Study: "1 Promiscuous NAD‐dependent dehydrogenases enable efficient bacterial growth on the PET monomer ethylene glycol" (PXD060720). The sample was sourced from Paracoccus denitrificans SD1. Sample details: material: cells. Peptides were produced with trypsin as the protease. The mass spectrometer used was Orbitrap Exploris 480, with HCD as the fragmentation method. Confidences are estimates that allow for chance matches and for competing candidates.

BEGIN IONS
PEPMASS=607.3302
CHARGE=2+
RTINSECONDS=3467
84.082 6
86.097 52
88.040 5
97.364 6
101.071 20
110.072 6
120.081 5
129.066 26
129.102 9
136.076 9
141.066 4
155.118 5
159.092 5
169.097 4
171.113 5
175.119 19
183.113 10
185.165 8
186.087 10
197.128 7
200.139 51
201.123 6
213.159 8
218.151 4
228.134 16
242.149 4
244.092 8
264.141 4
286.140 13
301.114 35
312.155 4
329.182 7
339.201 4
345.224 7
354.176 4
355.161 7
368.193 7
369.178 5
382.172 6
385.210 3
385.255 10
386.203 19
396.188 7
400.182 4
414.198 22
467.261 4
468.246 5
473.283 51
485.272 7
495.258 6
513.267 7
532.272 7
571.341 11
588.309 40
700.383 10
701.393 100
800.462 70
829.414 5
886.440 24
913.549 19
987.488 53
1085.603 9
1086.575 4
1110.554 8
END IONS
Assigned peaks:
| m/z | ion |
|---|---|
| 175.12 | y1 +R |
| 345.22 | y3 +GL |
| 473.28 | y5 +GA |
| 588.31 | y6 +D |
| 701.39 | y7 +L |
| 800.46 | y8 +V |
| 913.55 | y9 +L |
| 1085.60 | y11 +GD |
| 129.07 | b2 +GA |
| 186.09 | b3 +G |
| 301.11 | b4 +D |
| 414.20 | b5 +L |
| 513.27 | b6 +V |
| 396.19 | b5-H2O |
| 495.26 | b6-H2O |
| 101.07 | a2 |
| 485.27 | a6 |
| 171.11 | GL internal |
| 185.17 | LV-CO internal |
| 213.16 | LV internal |
| 242.15 | AGL internal |
| 244.09 | AGD internal |
| 286.14 | GDL internal |
| 385.21 | GDLV internal |
| 86.10 | Imm-L/I |
| 88.04 | Imm-D |
Top candidate: GAGDLVLDGAGLR
Probability: 0.99
Modified residues: none
Molecular formula: C51H88N16O18
Calculated mass: 1212.6463 Da
Precursor mass error: -0.3 ppm
Backbone bonds with an ion: 9 of 12
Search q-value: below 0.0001
Species: Paracoccus denitrificans
Residues whose order the peaks leave open: G1-A2, G9-A10, G11-L12
Looks chimeric with: NLTGEEWPLR, 2+, precursor 607.81. Ions: b2 228.13, b3 329.18, y3 385.26, b4 386.20, y6 829.41, y7 886.44, y8 987.49